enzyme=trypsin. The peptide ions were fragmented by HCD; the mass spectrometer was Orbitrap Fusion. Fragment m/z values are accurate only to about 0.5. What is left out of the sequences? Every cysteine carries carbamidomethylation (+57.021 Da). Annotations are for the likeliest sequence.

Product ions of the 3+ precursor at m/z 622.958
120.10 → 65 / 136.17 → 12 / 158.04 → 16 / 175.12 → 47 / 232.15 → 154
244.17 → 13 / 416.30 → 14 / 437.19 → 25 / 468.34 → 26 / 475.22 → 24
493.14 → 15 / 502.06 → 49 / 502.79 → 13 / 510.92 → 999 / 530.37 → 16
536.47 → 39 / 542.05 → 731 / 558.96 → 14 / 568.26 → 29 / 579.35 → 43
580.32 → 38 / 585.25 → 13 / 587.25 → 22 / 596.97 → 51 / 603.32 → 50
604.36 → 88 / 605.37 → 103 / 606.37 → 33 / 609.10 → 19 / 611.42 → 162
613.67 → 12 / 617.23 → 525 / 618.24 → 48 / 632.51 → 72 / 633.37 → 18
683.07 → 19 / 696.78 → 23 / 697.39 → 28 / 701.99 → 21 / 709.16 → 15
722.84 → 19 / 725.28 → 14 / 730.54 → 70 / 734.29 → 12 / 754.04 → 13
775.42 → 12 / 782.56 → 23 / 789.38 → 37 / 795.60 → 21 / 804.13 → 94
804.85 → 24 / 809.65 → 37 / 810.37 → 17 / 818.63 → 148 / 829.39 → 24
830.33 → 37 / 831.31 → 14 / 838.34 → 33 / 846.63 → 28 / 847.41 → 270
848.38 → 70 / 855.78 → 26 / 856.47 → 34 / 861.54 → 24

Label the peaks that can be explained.
175.12 = y1 +R, 232.15 = y2 +G, 475.22 = y4 +NE, 603.32 = y5 +Q, 437.19 = y8++ +GGR, 510.92 = y9++ +F, 568.26 = y10++ +D, 632.51 = y11++ +Q, 542.05 = y14+++ +FGR, 604.36 = b5, 847.41 = b7 +QD, 696.78 = b12++, 818.63 = b14++ +NE, 856.47 = y8-NH3, 804.13 = y14-NH3++, 587.25 = b5-NH3, 829.39 = b7-H2O, 830.33 = b7-NH3, 617.23 = precursor-H2O+++, 120.10 = F immonium, 831.31 = b7-NH3 M+1, 848.38 = b7 M+1

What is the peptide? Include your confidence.
QDFGRQDFGGRQNEGR
Match confidence: confident

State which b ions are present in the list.
b5, b7, b12 and b14.

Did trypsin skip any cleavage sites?
Yes; the enzyme missed 2, after R5 and R11.

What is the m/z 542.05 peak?
The signal at m/z 542.05 is annotated y14+++: the last 14 residues (FGRQDFGGRQNEGR), charge 3+.